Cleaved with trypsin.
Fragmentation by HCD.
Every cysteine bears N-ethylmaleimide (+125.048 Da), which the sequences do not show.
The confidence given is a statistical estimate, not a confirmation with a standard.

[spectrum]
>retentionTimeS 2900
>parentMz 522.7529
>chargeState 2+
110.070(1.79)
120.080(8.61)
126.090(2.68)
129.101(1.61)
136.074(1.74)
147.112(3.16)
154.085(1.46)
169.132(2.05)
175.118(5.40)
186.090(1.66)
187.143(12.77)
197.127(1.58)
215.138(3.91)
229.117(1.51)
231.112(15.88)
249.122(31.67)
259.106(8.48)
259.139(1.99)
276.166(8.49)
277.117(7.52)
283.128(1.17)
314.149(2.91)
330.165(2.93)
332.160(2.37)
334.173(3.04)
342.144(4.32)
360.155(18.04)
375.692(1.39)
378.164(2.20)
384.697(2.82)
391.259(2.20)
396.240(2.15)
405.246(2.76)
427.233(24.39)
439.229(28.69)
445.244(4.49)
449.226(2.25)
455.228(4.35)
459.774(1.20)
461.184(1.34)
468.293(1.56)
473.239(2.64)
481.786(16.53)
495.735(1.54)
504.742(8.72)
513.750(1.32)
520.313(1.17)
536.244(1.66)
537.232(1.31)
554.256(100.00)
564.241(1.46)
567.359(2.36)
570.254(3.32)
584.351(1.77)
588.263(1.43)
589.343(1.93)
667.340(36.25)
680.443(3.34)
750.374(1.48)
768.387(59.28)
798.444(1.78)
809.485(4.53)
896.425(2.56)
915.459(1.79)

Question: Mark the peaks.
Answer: [(175.118, "y1 +R"), (276.166, "y2 +T"), (439.229, "y3 +Y"), (554.256, "y4 +D"), (667.340, "y5 +I"), (334.173, "y5++"), (768.387, "y6 +T"), (384.697, "y6++"), (915.459, "y7 +F"), (277.117, "b2 +EF"), (378.164, "b3 +T"), (259.139, "y2-NH3"), (536.244, "y4-H2O"), (537.232, "y4-NH3"), (750.374, "y6-H2O"), (375.692, "y6-H2O++"), (449.226, "y7-H2O++"), (259.106, "b2-H2O"), (360.155, "b3-H2O"), (473.239, "b4-H2O"), (588.263, "b5-H2O"), (249.122, "a2"), (513.750, "precursor-H2O++"), (187.143, "int TI-CO"), (197.127, "int TI-H2O"), (215.138, "int TI"), (229.117, "int ID"), (330.165, "int TID"), (120.080, "immonium F"), (136.074, "immonium Y")]

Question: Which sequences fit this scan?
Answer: EFTIDYTR
ID confidence: very strong

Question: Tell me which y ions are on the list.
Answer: y1, y2, y3, y4, y5, y6 and y7.